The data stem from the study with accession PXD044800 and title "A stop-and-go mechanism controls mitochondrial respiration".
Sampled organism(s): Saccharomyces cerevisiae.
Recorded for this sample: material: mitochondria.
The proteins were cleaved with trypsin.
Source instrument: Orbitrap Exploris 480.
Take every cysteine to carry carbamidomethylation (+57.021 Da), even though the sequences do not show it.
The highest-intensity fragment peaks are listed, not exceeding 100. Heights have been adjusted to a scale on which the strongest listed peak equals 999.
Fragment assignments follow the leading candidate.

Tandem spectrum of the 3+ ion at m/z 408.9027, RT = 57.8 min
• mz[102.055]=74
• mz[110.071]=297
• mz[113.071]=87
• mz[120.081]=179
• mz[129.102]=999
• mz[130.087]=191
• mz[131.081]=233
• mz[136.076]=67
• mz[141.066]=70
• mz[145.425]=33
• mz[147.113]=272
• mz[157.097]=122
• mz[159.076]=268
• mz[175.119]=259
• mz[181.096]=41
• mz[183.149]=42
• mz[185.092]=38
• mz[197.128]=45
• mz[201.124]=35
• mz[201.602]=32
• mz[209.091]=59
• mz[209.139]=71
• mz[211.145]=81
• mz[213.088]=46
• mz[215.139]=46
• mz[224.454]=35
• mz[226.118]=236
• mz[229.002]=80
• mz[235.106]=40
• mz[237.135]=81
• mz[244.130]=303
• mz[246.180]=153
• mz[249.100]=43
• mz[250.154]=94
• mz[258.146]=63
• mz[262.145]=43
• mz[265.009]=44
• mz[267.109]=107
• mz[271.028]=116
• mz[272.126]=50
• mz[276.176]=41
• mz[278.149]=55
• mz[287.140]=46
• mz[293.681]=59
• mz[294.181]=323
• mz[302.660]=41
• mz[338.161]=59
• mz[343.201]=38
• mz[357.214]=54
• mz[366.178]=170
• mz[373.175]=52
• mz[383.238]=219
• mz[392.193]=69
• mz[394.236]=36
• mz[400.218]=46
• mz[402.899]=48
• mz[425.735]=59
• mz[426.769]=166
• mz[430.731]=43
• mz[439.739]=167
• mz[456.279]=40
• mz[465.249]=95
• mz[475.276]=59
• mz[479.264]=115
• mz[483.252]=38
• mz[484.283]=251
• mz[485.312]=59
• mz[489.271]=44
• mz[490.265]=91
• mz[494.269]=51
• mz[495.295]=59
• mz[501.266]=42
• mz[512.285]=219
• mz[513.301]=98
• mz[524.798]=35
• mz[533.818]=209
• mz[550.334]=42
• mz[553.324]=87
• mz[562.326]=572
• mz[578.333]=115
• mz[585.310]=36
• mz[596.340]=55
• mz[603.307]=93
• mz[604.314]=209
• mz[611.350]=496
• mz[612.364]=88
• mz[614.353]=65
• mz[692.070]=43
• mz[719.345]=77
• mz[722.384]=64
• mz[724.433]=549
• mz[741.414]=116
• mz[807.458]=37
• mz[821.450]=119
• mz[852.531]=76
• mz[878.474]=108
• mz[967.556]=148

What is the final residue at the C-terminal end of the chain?
K = lysine.

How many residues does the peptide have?
11 residues in total.

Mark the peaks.
147.11: y1 +K
246.18: y2 +V
383.24: y3 +H
512.29: y4 +E
611.35: y5 +V
724.43: y6 +I
852.53: y7 +K
426.77: y7^2+
967.56: y8 +D
484.28: y8^2+
533.82: y9^2+ +V
562.33: y10^2+ +G
159.08: b2 +TG
258.15: b3 +V
373.18: b4 +D
501.27: b5 +K
614.35: b6 +I
357.21: b7^2+ +V
490.27: b9^2+ +EH
129.10: y1-H2O
130.09: y1-NH3
494.27: y4-H2O
475.28: y8-H2O^2+
553.32: y10-H2O^2+
141.07: b2-H2O
483.25: b5-H2O
596.34: b6-H2O
131.08: a2
402.90: p-H2O^3+
157.10: internal GV
209.14: internal HV-CO
237.14: internal HV
244.13: internal DK
249.10: internal EH-H2O
267.11: internal EH
272.13: internal GVD
343.20: internal VDK
366.18: internal VEH
400.22: internal GVDK
456.28: internal VDKI
465.25: internal VEHV
479.26: internal IVEH
102.06: immonium E
110.07: immonium H

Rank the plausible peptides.
TGVDKIVEHVK - almost certain, 99%

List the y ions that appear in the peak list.
y1, y2, y3, y4, y5, y6, y7, y8, y9 and y10.